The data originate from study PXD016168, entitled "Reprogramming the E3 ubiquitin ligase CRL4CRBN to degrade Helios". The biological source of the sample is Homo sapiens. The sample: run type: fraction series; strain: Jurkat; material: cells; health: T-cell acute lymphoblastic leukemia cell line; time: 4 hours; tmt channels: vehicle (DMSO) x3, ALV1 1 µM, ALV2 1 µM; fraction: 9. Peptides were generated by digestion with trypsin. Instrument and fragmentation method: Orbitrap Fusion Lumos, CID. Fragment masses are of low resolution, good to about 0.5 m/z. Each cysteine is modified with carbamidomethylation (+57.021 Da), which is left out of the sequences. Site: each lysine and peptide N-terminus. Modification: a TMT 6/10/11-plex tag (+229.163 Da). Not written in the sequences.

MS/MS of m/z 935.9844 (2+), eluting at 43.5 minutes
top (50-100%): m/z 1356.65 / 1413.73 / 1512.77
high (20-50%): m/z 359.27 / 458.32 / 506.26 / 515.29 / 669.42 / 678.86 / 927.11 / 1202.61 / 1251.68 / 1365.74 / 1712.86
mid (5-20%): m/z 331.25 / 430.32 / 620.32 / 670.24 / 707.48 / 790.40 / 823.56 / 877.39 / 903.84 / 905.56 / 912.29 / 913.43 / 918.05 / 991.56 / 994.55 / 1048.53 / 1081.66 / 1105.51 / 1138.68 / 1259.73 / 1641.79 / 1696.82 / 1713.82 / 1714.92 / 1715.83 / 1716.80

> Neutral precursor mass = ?
1869.954 Da, found by subtracting 1.00728 from the m/z and multiplying the difference by 2.

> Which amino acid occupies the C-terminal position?
Arginine, R.

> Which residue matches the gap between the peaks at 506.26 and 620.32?
A difference of 114.06 is observed; it matches asparagine (N), residue mass 114.04.

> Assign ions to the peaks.
  506.26 y4
  620.32 y5 +N
  790.40 y7 +GI
  877.39 y8 +S
  991.56 y10 +GG
  1048.53 y11 +G
  1105.51 y12 +G
  1202.61 y13 +P
  1259.73 y14 +G
  1356.65 y15 +P
  678.86 y15(2+)
  1413.73 y16 +G
  707.48 y16(2+)
  1512.77 y17 +V
  359.27 b1 +E
  458.32 b2 +V
  515.29 b3 +G
  669.42 b5 +PG
  823.56 b7 +PG
  994.55 b10 +GGG
  1081.66 b11 +S
  1138.68 b12 +G
  1251.68 b13 +I
  1365.74 b14 +N
  1696.82 b17 +PAY
  331.25 a1
  430.32 a2
  927.11 p-H2O(2+)
  670.24 b5 13C

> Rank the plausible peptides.
EVGPGPGGGGSGINPAYR
Confidence: 0.99

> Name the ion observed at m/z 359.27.
m/z 359.27 = b1; the first residue (E), charge 1+.